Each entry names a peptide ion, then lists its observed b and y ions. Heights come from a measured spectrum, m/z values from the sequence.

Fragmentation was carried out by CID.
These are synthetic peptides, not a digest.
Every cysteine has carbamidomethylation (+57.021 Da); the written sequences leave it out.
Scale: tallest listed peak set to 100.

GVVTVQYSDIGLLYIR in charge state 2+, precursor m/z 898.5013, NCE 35
256.166 = 1 "b3"
288.203 = 9 "y2"
357.213 = 4 "b4"
451.266 = 64 "y3"
456.282 = 13 "b5"
525.303 = 1 "y9(2+)"
564.350 = 57 "y4"
584.340 = 6 "b6"
606.835 = 1 "y10(2+)"
670.864 = 6 "y11(2+)"
677.434 = 25 "y5"
720.398 = 2 "y12(2+)"
734.456 = 100 "y6"
747.404 = 24 "b7"
770.922 = 11 "y13(2+)"
820.456 = 11 "y14(2+)"
834.436 = 12 "b8"
847.540 = 25 "y7"
869.991 = 7 "y15(2+)"
949.463 = 13 "b9"
962.567 = 29 "y8"
1049.599 = 78 "y9"
1062.547 = 43 "b10"
1119.568 = 14 "b11"
1212.662 = 72 "y10"
1232.652 = 37 "b12"
1340.721 = 94 "y11"
1345.736 = 41 "b13"
1439.789 = 12 "y12"
1508.800 = 17 "b14"
1540.837 = 8 "y13"
1621.884 = 11 "b15"
1639.905 = 1 "y14"

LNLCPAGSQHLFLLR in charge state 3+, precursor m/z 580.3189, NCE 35
175.119 = 1 "y1"
201.147 = 1 "y3(2+)"
228.134 = 9 "b2"
288.203 = 1 "y2"
341.218 = 9 "b3"
399.753 = 1 "y6(2+)"
401.287 = 1 "y3"
463.782 = 1 "y7(2+)"
501.249 = 6 "b4"
507.298 = 1 "y8(2+)"
535.809 = 3 "y9(2+)"
539.759 = 1 "b10(2+)"
548.355 = 2 "y4"
571.327 = 2 "y10(2+)"
596.301 = 1 "b11(2+)"
598.302 = 1 "b5"
619.854 = 100 "y11(2+)"
661.440 = 1 "y5"
669.339 = 1 "b6"
669.835 = 1 "b12(2+)"
699.869 = 51 "y12(2+)"
726.360 = 1 "b7"
726.377 = 1 "b13(2+)"
756.411 = 70 "y13(2+)"
798.498 = 1 "y6"
813.392 = 9 "b8"
813.433 = 9 "y14(2+)"
926.557 = 1 "y7"
941.451 = 1 "b9"
1013.589 = 1 "y8"
1070.611 = 1 "y9"
1078.510 = 1 "b10"
1141.648 = 1 "y10"
1191.594 = 1 "b11"
1238.700 = 1 "y11"
1338.662 = 1 "b12"
1398.731 = 1 "y12"
1451.746 = 1 "b13"

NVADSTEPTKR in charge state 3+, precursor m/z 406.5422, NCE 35
152.111 = 1 "y2(2+)"
175.119 = 1 "y1"
202.634 = 1 "y3(2+)"
214.119 = 23 "b2"
251.161 = 2 "y4(2+)"
285.156 = 2 "b3"
303.214 = 1 "y2"
315.682 = 1 "y5(2+)"
366.206 = 1 "y6(2+)"
400.183 = 1 "b4"
409.722 = 2 "y7(2+)"
467.235 = 15 "y8(2+)"
487.215 = 1 "b5"
502.754 = 100 "y9(2+)"
522.254 = 1 "b10(2+)"
552.288 = 5 "y10(2+)"
588.262 = 1 "b6"
630.357 = 1 "y5"
717.305 = 1 "b7"
731.405 = 1 "y6"
814.358 = 1 "b8"
818.437 = 1 "y7"
915.405 = 1 "b9"
933.464 = 1 "y8"